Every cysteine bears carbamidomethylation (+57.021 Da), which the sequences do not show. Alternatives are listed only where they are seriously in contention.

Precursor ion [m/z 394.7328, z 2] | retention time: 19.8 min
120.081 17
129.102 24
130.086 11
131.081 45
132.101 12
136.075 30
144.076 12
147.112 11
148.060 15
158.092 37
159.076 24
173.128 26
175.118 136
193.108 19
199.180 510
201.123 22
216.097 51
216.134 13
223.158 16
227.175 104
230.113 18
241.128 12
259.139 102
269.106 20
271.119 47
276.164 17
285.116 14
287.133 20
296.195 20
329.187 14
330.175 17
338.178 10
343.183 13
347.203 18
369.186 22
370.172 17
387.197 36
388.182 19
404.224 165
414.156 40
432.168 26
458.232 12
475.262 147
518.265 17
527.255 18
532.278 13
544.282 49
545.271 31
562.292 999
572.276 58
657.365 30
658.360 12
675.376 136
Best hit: LLSAGATR - secure, 99%
Explained intensity: 83% | Backbone bonds with an ion: 7 of 7 | Residues the ladder does not order: none
What each peak is: 175.12 [y1], 276.16 [y2], 347.20 [y3], 404.22 [y4], 475.26 [y5], 562.29 [y6], 675.38 [y7], 227.18 [b2], 158.09 [y1-NH3], 259.14 [y2-NH3], 330.18 [y3-NH3], 387.20 [y4-NH3], 458.23 [y5-NH3], 544.28 [y6-H2O], 545.27 [y6-NH3], 657.37 [y7-H2O], 296.20 [b3-H2O], 199.18 [a2], 131.08 [internal-SA-CO], 159.08 [internal-SA], 173.13 [internal-LS-CO], 201.12 [internal-LS], 216.10 [internal-SAG], 230.11 [internal-GAT], 287.13 [internal-SAGA]

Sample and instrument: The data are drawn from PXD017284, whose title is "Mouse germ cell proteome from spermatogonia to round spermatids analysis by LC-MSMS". The biological material was derived from Mus musculus. Sample details: material: male germ cells; fraction: fraction 5. Digestion protease: trypsin. Instrument: Q Exactive HF (fragmentation by HCD).